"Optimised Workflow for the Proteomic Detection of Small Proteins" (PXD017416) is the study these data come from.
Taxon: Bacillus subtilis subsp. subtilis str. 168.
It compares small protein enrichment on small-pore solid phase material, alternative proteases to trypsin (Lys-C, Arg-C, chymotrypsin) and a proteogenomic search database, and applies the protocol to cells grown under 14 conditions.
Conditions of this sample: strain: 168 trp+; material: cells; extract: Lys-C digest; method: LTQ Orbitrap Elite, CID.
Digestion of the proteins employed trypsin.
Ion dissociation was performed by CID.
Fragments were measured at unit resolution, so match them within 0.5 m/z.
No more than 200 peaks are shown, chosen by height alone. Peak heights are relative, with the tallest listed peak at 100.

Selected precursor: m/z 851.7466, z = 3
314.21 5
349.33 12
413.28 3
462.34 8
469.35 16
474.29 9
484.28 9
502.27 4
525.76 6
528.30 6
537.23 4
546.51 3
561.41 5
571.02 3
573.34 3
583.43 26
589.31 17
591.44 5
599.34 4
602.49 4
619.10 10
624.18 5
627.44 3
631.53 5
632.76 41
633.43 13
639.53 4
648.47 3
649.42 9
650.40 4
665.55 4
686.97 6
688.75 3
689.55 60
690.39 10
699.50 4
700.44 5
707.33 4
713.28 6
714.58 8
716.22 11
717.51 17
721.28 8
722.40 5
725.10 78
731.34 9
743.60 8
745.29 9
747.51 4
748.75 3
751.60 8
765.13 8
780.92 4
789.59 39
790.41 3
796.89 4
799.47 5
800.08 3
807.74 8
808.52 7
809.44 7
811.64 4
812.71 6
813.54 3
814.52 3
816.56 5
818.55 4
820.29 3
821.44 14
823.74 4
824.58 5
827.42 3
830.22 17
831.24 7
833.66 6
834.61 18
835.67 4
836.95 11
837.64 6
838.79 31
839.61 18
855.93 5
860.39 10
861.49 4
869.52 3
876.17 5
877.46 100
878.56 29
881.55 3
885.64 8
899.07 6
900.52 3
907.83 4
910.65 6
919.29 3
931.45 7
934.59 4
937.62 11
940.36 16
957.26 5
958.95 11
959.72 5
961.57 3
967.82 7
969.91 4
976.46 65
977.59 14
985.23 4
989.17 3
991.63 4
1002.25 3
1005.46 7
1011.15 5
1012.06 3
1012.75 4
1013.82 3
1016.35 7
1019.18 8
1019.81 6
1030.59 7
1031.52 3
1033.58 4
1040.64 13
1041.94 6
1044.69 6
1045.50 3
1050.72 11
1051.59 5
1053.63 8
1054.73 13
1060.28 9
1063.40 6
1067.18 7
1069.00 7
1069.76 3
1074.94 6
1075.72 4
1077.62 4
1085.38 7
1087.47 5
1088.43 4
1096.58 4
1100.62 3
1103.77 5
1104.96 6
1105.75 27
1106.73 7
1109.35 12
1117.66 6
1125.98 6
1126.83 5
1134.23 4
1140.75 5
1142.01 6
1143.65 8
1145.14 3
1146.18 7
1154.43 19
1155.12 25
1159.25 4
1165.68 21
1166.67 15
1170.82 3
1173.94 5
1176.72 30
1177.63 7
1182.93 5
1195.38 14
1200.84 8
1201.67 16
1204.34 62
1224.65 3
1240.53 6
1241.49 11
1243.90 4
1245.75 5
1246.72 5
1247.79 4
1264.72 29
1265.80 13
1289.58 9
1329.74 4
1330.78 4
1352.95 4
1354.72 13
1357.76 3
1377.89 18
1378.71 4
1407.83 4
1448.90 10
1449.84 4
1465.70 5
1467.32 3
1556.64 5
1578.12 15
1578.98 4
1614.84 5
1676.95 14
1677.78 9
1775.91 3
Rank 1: M[Oxidation]DFK[Carbamyl]QEVLDVLAEVC[Carbamidomethyl]QDDIVK (confidence 25%) or [Carbamyl]-M[Oxidation]DFKQEVLDVLAEVC[Carbamidomethyl]QDDIVK (confidence 10%)
Ion assignments for the first candidate: b(7)^2 = 469.35 | y(4) = 474.29 | b(9)^2 = 583.43 | b(10)^2 = 632.76 | b(11)^2 = 689.55 | b(12)-H2O^2 = 716.22 | y(6) = 717.51 | b(12)^2 = 725.10 | y(13)-H2O^2 = 743.60 | b(13)^2 = 789.59 | b(6)-NH3 = 821.44 | b(14)-H2O^2 = 830.22 | b(14)^2 or b(6) = 838.79 | y(7) = 877.46 | y(7) 13C = 878.56 | b(7) = 937.62 | y(8) = 976.46 | y(8) 13C = 977.59 | b(17)^2 = 1040.64 | b(8) = 1050.72 | b(8) 13C = 1051.59 | y(9) = 1105.75 | y(9) 13C = 1106.73 | b(9) = 1165.68 | b(9) 13C = 1166.67 | y(10) = 1176.72 | y(10) 13C = 1177.63 | b(10) = 1264.72 | b(10) 13C = 1265.80 | y(11) = 1289.58 | b(11) = 1377.89 | b(11) 13C = 1378.71 | b(12) = 1448.90 | b(12) 13C = 1449.84 | b(14) = 1676.95 | b(14) 13C = 1677.78